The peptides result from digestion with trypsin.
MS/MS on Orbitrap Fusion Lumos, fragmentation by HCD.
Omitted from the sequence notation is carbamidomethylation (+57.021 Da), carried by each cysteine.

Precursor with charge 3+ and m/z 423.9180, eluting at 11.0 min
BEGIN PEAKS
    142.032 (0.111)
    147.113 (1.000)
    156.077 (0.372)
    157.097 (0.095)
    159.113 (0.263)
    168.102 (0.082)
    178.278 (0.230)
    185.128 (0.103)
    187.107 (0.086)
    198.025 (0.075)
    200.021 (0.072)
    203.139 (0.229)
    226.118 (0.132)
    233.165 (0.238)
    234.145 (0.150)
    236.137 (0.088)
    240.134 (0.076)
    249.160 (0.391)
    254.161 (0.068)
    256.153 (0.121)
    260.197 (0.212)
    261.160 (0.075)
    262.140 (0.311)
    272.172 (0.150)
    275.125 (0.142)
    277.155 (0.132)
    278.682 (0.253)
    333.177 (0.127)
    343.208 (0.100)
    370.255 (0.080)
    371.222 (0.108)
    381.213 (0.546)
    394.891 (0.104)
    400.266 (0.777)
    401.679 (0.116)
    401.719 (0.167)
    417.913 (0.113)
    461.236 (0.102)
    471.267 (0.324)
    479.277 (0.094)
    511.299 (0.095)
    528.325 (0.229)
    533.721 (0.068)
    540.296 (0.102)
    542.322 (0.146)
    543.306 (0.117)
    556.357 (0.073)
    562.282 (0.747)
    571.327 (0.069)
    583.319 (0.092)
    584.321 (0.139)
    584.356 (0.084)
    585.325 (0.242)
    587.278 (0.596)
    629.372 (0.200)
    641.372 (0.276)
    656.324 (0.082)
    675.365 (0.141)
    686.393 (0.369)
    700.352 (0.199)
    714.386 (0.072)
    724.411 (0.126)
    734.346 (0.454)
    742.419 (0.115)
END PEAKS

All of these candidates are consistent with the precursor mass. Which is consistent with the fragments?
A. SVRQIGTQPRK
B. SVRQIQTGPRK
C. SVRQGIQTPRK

The answer is A.

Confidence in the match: 0.99
Annotation: {"y1 +K": 147.113, "y3 +PR": 400.266, "y4 +Q": 528.325, "y5 +T": 629.372, "y6 +G": 686.393, "y9^2 +RQI": 542.322, "b2 +SV": 187.107, "b3 +R": 343.208, "b4 +Q": 471.267, "b4^2": 236.137, "b5 +I": 584.356, "b6 +G": 641.372, "b7 +T": 742.419, "y4-NH3": 511.299, "y4-NH3^2": 256.153, "b7-H2O": 724.411, "a2": 159.113, "a5": 556.357, "p-H2O^3": 417.913}